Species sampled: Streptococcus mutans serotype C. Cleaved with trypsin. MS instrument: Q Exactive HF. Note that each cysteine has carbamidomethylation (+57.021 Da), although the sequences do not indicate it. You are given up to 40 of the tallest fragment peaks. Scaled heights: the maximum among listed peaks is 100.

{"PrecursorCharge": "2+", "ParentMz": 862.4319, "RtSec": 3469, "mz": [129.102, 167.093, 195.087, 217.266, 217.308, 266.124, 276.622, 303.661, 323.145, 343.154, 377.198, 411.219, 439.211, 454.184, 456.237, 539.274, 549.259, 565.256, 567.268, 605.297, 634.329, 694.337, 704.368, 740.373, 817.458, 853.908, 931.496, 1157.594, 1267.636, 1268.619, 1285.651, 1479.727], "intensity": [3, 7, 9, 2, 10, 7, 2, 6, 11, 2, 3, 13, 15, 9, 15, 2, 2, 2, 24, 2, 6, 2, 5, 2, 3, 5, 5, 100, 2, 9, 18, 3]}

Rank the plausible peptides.
IMGHQPENIVVEMAR (confident, 99%)

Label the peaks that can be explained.
  377.198 y3
  605.297 y5
  704.368 y6
  817.458 y7
  931.496 y8
  1157.594 y10
  1285.651 y11
  1479.727 y13
  740.373 y13^2
  439.211 b4
  567.268 b5
  1267.636 y11-H2O
  1268.619 y11-NH3
  634.329 y11-H2O^2
  549.259 b5-H2O
  411.219 a4
  539.274 a5
  853.908 prec-NH3^2
  167.093 internal GH-CO
  195.087 internal GH
  266.124 internal HQ
  323.145 internal GHQ
  454.184 internal MGHQ